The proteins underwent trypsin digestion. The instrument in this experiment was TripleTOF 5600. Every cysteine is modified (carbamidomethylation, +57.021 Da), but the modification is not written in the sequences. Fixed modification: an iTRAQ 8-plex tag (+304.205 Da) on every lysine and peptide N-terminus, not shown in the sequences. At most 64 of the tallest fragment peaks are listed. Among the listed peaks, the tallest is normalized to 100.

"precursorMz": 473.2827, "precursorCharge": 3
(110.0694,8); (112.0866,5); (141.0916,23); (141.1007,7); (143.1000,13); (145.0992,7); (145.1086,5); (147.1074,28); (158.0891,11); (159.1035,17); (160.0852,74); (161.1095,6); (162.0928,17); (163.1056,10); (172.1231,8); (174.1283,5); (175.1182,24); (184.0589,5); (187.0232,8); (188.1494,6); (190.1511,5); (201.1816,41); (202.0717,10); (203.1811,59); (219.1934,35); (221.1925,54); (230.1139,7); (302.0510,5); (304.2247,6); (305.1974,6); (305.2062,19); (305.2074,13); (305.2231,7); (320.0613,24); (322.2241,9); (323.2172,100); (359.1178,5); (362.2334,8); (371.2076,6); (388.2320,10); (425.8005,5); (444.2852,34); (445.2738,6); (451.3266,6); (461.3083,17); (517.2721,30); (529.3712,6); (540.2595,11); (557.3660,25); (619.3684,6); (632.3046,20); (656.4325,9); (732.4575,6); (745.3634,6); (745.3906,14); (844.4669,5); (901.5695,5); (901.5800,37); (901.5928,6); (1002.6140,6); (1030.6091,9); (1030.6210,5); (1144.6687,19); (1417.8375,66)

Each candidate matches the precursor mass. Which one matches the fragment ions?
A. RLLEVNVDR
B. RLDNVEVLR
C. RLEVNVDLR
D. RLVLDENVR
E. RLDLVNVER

D

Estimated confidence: firm
Peak labels: 112.0866 [R-NH3 immonium], 175.1182 [y1], 371.2076 [y3-NH3], 388.2320 [y3], 461.3083 [b1], 517.2721 [y4], 557.3660 [b2-NH3], 632.3046 [y5], 656.4325 [b3-NH3], 745.3906 [y6], 844.4669 [y7], 901.5800 [b5], 1030.6210 [b6], 1144.6687 [b7]